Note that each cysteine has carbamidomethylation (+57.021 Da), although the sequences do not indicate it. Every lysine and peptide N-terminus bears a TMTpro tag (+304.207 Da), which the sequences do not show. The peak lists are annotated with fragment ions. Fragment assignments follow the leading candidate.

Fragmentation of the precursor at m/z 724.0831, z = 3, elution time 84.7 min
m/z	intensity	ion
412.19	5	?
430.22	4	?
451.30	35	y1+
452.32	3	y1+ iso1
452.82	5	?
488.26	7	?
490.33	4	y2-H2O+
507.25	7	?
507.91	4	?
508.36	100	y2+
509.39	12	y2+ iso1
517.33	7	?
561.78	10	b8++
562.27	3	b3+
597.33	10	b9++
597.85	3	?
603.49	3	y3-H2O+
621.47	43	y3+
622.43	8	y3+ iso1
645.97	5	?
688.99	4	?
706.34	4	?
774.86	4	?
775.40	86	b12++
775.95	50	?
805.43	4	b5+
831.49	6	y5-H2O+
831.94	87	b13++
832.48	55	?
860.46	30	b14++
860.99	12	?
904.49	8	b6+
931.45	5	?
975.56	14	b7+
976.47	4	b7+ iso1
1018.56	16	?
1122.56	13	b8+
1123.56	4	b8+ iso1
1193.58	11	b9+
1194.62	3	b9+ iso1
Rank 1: TVGENVAFAQEVIGK (prob. 99%)
Mods: only the fixed ones
Monoisotopic mass: 2169.2291 Da
Precursor mass error: -0.7 ppm
Intensity explained: 72%
Bond coverage: 9 of 14
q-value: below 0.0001
Taxon: Streptomyces formicae
Order taken from the database: T1-G3, E4-N5, Q10-V12

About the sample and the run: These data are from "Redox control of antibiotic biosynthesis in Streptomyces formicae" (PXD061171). The sample originates from Streptomyces formicae. Experimental condition: material: whole-cell biomass; medium: SFM agar; time: 5 days growth. Peptides were generated by digestion with trypsin. The mass spectrometer used was Orbitrap Eclipse, with CID as the fragmentation method. The fragment scans are low resolution (about ±0.5 m/z).